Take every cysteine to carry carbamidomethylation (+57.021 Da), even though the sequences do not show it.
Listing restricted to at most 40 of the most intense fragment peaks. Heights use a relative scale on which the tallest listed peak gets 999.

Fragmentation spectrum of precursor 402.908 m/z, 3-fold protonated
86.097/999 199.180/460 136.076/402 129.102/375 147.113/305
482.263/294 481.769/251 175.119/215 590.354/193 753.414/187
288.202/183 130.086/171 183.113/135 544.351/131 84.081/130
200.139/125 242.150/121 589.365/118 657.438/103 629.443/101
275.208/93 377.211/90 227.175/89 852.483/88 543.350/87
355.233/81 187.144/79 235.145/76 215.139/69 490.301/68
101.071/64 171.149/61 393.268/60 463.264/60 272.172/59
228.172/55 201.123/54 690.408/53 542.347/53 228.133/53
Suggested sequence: IIQVYSEVKK
Chance of being right: 0.99
Runners-up: none in contention
Mods: none | Theoretical neutral mass: 1205.7020 Da | Explained intensity: 72% | Precursor neutral mass: 1205.702 Da | Order not shown by the fragments: S6-V8
Fragment ions:
mz,ion
84.081,imm. K-NH3
86.097,imm. L/I
101.071,imm. Q
129.102,y1-H2O+
130.086,y1-NH3+
136.076,imm. Y
147.113,y1+
199.180,a2+
200.139,QV-CO internal
227.175,b2+
228.133,QV internal
228.172,VK internal
242.150,IQ internal
275.208,y2+
355.233,b3+
377.211,y6++
481.769,y8-H2O++
482.263,y8-NH3++
590.354,y5+
753.414,y6+
852.483,y7+

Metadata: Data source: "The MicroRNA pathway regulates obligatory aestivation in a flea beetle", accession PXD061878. The sample was taken from Psylliodes chrysocephalus. The sample: material: whole body, adult females (pool of 4). enzyme=trypsin. The mass spectrometer used was Q Exactive, with HCD as the fragmentation method.